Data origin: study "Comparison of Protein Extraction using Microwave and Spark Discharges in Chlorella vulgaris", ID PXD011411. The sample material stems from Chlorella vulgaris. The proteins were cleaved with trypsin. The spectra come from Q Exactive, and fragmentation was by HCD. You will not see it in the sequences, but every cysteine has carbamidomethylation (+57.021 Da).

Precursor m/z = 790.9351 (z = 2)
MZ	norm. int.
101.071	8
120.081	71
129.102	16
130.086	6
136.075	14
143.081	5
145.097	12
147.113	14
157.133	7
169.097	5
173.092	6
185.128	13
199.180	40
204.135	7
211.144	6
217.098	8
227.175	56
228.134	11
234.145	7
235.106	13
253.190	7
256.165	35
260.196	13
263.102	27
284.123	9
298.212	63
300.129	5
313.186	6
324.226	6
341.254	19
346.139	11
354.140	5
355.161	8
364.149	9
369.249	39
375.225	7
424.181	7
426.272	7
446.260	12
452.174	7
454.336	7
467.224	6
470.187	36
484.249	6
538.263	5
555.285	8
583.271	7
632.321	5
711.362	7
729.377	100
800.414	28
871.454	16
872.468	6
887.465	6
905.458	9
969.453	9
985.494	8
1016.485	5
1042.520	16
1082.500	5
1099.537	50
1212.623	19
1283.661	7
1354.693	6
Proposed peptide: LLAALGGNAAPGEADIK
Confidence: firm, 99%
Modifications: none
Chemical formula: C69H117N19O23
Error: -0.8 ppm
Intensity explained: 70%
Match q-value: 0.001
Cleavage: one end was not made by the enzyme
Identified fragments: {"129.102": "y1-H2O", "130.086": "y1-NH3", "143.081": "int(AA)", "147.113": "y1", "157.133": "int(LA-CO)", "169.097": "int(AP)", "185.128": "int(LA)", "199.180": "a2", "227.175": "b2", "228.134": "int(LGG)", "256.165": "int(LAA)", "260.196": "y2", "284.123": "int(PGE)", "298.212": "b3", "300.129": "int(GGNA)", "313.186": "int(AALG)", "341.254": "a4", "355.161": "int(APGE)", "369.249": "b4", "375.225": "y3", "446.260": "y4", "470.187": "int(PGEAD)", "484.249": "y10-H2O(2+)", "583.271": "int(PGEADI)", "632.321": "y6", "711.362": "y7-H2O", "729.377": "y7", "800.414": "y8", "871.454": "y9", "985.494": "y10", "1042.520": "y11", "1082.500": "y12-NH3", "1099.537": "y12", "1212.623": "y13", "1283.661": "y14", "1354.693": "y15"}